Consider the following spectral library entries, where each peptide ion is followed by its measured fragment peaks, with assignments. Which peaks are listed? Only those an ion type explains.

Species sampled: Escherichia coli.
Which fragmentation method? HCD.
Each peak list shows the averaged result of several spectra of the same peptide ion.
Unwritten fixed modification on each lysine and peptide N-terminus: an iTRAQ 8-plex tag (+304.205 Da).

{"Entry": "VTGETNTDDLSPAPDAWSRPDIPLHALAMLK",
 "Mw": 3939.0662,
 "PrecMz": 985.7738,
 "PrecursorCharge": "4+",
 "peak_list": [[110.073, 1.000, "H immonium"], [404.281, 0.512, "b1"], [451.319, 0.456, "y1"], [1237.593, 0.358, "b9"], [766.484, 0.270, "y4"], [564.404, 0.232, "y2"], [695.448, 0.203, "y3"], [305.212, 0.194, "intact tag"], [691.396, 0.190, "b4"], [879.573, 0.184, "y5"], [950.608, 0.164, "y6"], [1252.210, 0.161, "y20++"], [141.104, 0.146, "internal PA-CO"], [906.488, 0.131, "b6"], [505.331, 0.122, "b2"], [1437.709, 0.119, "b11"], [209.105, 0.118, "internal HA"], [1168.155, 0.114, "y18++"], [792.444, 0.109, "b5"], [1419.698, 0.097, "b11-H2O"], [1427.216, 0.093, "b24++"], [1350.684, 0.093, "b10"], [544.340, 0.087, "y7++"], [169.098, 0.084, "internal PA"], [1122.563, 0.083, "b8"], [1265.621, 0.078, "b21++"], [157.098, 0.072, "internal SP-CO"], [332.111, 0.069, "internal TDD"], [1295.719, 0.062, "y21++"], [201.125, 0.061, "internal LS"], [185.094, 0.054, "internal SP"], [216.100, 0.051, "internal TN"], [1062.115, 0.051, "y16++"], [562.354, 0.050, "b3"], [1322.156, 0.050, "b22++"]]}
Estimated confidence: confident

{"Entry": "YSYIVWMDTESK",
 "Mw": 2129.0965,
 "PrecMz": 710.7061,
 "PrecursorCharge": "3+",
 "peak_list": [[159.093, 1.000, "W immonium"], [930.527, 0.415, "b5"], [831.458, 0.411, "b4"], [718.373, 0.380, "b3"], [451.318, 0.362, "y1"], [136.077, 0.302, "Y immonium"], [538.353, 0.286, "y2"], [468.277, 0.181, "b1"], [104.054, 0.163, "M immonium"], [883.473, 0.148, "y5"], [305.212, 0.138, "intact tag"], [700.365, 0.120, "b3-H2O"], [555.312, 0.118, "b2"], [768.447, 0.102, "y4"], [102.056, 0.089, "E immonium"], [667.396, 0.084, "y3"], [690.377, 0.077, "a3"], [217.083, 0.070, "internal DT"], [803.461, 0.068, "a4"], [537.296, 0.068, "b2-H2O"], [440.283, 0.064, "a1"]]}
Estimated confidence: confident

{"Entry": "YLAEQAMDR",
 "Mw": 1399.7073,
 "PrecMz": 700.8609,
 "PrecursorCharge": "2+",
 "peak_list": [[175.121, 1.000, "y1"], [468.278, 0.391, "b1"], [933.455, 0.366, "y8"], [820.369, 0.211, "y7"], [440.283, 0.195, "a1"], [305.212, 0.186, "intact tag"], [158.094, 0.164, "y1-NH3"], [620.287, 0.163, "y5"], [136.077, 0.160, "Y immonium"], [581.364, 0.143, "b2"], [273.122, 0.105, "y2-NH3"], [101.072, 0.103, "Q immonium"], [652.401, 0.092, "b3"], [749.331, 0.089, "y6"], [104.054, 0.086, "M immonium"], [781.446, 0.075, "b4"], [492.226, 0.072, "y4"], [329.149, 0.070, "internal AEQ"]]}
Estimated confidence: confident

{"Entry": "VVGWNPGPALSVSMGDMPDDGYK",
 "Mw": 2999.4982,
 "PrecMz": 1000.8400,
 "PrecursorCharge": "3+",
 "peak_list": [[860.495, 1.000, "b5"], [998.514, 0.450, "y6"], [404.280, 0.435, "b1"], [451.318, 0.344, "y1"], [1014.573, 0.335, "b7"], [671.403, 0.286, "y3"], [323.174, 0.276, "internal PGPA"], [503.349, 0.260, "b2"], [305.211, 0.195, "intact tag"], [375.169, 0.188, "internal VSMG"], [746.454, 0.171, "b4"], [169.098, 0.152, "internal PA"], [436.256, 0.147, "internal PGPAL"], [560.374, 0.143, "b3"], [141.103, 0.138, "internal PA-CO"], [786.430, 0.128, "y4"], [499.762, 0.122, "y6++"], [1301.602, 0.122, "y9"], [155.082, 0.115, "internal PG"], [104.054, 0.107, "M immonium"], [213.088, 0.100, "internal PD"], [1182.661, 0.092, "b9"], [136.076, 0.092, "Y immonium"], [718.458, 0.089, "a4"], [1129.556, 0.087, "y7"], [282.183, 0.083, "internal PAL"], [1519.664, 0.077, "y11"], [391.131, 0.073, "internal SMGD"], [191.086, 0.070, "internal SM-CO"], [159.093, 0.069, "W immonium"], [523.291, 0.069, "internal PGPALS"], [185.093, 0.068, "internal PD-CO"], [219.081, 0.063, "internal SM"]]}
Estimated confidence: confident

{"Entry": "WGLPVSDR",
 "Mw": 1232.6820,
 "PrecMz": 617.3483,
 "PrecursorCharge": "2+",
 "peak_list": [[175.120, 1.000, "y1"], [743.409, 0.439, "y7"], [573.304, 0.286, "y5"], [305.211, 0.259, "intact tag"], [661.404, 0.177, "b3"], [556.277, 0.153, "y5-NH3"], [548.313, 0.150, "b2"], [491.293, 0.141, "b1"], [158.094, 0.140, "y1-NH3"], [360.154, 0.123, "y3-NH3"], [463.297, 0.102, "a1"], [633.409, 0.079, "a3"], [399.190, 0.078, "internal PVSD"]]}
Estimated confidence: confident

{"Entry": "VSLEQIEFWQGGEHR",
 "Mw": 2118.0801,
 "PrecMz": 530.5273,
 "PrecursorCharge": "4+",
 "peak_list": [[159.093, 1.000, "W immonium"], [175.120, 0.720, "y1"], [102.056, 0.706, "E immonium"], [555.267, 0.700, "y5"], [404.280, 0.658, "b1"], [473.303, 0.577, "b2-H2O"], [491.314, 0.539, "b2"], [305.211, 0.457, "intact tag"], [683.327, 0.418, "y6"], [312.180, 0.382, "y2"], [101.072, 0.336, "Q immonium"], [110.072, 0.331, "H immonium"], [869.408, 0.329, "y7"], [1016.474, 0.216, "y8"], [604.399, 0.201, "b3"], [666.304, 0.181, "y6-NH3"], [1145.519, 0.175, "y9"], [733.442, 0.149, "b4"], [586.387, 0.136, "b3-H2O"]]}
Estimated confidence: confident